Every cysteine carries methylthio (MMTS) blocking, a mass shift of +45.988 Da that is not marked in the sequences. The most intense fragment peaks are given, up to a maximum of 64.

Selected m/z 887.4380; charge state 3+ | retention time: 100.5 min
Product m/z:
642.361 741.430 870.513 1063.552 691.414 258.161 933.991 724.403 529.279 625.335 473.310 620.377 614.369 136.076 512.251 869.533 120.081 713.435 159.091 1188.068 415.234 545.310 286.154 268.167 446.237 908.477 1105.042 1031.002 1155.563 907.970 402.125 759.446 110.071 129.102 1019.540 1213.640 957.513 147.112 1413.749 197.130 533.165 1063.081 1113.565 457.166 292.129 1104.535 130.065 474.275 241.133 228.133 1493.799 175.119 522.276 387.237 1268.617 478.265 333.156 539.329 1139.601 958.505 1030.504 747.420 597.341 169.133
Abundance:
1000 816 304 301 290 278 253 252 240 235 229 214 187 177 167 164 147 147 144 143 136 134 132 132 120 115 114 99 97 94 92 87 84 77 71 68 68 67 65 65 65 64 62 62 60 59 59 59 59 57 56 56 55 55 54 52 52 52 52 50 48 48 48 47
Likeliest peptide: WVCTSGNPQDLTVTDHLATSVLEK
Probability correct: 0.90
Share of listed intensity explained: 17%
Backbone bonds with an ion: 7 of 23
Protein: Urocanate hydratase (Uroc1, D3ZIC2)
Protein positions: 451-474
Protein's organism: Rattus norvegicus
Precursor neutral mass: 2659.292 Da
Fragment assignments:
110.071: immonium H
129.102: y1-H2O
147.112: y1
159.091: immonium W
258.161: a2
286.154: b2
747.420: y7
933.991: y17^2
1105.042: y21-NH3^2
1113.565: y21^2
1188.068: y22^2
1213.640: y11
1413.749: y13

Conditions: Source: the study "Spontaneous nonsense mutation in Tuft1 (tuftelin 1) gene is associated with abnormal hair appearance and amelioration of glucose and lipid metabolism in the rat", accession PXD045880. Taxonomy: Rattus norvegicus. The study asks how a spontaneous nonsense mutation in the Tuft1 gene, found in the BXH6 recombinant inbred rat strain, affects glucose and lipid metabolism. Liver proteomes of four wild-type and four Tuft1 mutant BXH6 rats were compared by label-free DDA proteomics. Conditions of this sample: strain: BXH6 recombinant inbred; material: liver; genotype: wild type. enzyme=trypsin. The measurements used Orbitrap Exploris 480 as the mass spectrometer and HCD for fragmentation.